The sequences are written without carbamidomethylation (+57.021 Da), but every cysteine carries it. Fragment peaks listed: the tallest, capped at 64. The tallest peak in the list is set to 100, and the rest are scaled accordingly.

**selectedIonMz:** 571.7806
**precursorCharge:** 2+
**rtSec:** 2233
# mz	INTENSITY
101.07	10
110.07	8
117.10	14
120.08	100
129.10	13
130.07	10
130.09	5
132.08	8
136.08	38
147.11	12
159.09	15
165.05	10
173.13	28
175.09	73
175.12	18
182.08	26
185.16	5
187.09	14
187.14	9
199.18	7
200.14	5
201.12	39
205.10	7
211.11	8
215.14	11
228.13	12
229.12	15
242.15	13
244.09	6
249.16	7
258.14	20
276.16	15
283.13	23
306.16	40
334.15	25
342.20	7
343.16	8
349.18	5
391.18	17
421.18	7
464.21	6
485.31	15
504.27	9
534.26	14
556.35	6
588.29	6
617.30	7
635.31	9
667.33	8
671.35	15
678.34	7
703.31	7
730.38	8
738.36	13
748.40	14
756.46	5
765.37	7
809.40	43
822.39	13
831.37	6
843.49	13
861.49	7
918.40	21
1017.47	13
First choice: FWAAYIDEK - 0.99
PTMs: none; Precursor mass error: +2.0 ppm; Cleavages seen: 7 of 8; Neutral mass: 1141.547 Da; Stretches of unproven order: F1-W2
Marked peaks: 147.11 y1+ | 276.16 y2+ | 391.18 y3+ | 504.27 y4+ | 667.33 y5+ | 738.36 y6+ | 809.40 y7+ | 334.15 b2+ | 129.10 y1-H2O+ | 130.09 y1-NH3+ | 258.14 y2-H2O+ | 306.16 a2+ | 120.08 imm(F) | 136.08 imm(Y) | 159.09 imm(W)
Probably co-isolated: VQDILQVSQDEFHR, charge 3, m/z 571.96; its peaks: 175.12 y1+ | 228.13 b2+ | 343.16 b3+ | 588.29 y4+ | 831.37 y6+ | 918.40 y7+ | 1017.47 y8+

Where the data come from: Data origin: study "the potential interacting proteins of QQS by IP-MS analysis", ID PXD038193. Material from Arabidopsis thaliana was analysed. Cleaved with trypsin. Recorded with HCD fragmentation (instrument: LTQ).